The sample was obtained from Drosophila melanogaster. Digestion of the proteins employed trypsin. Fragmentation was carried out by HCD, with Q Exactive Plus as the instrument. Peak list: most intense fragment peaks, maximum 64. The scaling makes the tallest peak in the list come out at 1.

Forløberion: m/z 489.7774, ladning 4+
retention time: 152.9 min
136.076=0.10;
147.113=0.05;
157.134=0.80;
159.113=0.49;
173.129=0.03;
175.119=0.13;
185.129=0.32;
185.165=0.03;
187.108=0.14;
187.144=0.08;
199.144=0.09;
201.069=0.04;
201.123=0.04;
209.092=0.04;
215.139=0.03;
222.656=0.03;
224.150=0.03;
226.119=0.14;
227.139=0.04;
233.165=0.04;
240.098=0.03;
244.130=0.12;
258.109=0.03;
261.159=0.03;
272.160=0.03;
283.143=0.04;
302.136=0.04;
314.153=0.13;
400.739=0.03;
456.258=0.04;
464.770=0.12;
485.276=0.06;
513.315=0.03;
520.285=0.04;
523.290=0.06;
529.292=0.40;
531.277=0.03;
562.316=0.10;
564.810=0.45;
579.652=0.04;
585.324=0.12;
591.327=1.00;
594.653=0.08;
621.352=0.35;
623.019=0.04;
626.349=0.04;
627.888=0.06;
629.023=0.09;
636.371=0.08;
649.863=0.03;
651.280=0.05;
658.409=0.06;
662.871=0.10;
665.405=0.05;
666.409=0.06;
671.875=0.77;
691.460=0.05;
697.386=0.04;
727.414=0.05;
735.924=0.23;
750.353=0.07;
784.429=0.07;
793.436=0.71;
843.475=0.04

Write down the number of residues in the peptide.
17 residues.

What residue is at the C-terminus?
Residue: arginine (R).

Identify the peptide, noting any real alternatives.
1) ALSVDKTLAEQINELRR (prob. 0.99)

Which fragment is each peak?
157.13 a2
159.11 int SV-28
173.13 int LS-28
175.12 y1
185.13 b2
187.11 int SV
187.14 int TL-28
201.12 int LS
215.14 int TL
222.66 y3^2
240.10 int EQ-18
244.13 int DK
258.11 int EQ
272.16 b3
302.14 int SVD
400.74 y6^2
456.26 y7-17^2
464.77 y7^2
485.28 parent-18^4
520.29 y8-18^2
529.29 y8^2
562.32 y14^3
564.81 y9^2
591.33 y15^3
621.35 y10^2
626.35 b12-18^2
629.02 y16^3
662.87 y11-18^2
671.88 y11^2
697.39 b7-18
727.41 y12-17^2
735.92 y12^2
784.43 y13-18^2
793.44 y13^2

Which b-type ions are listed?
b2 and b3.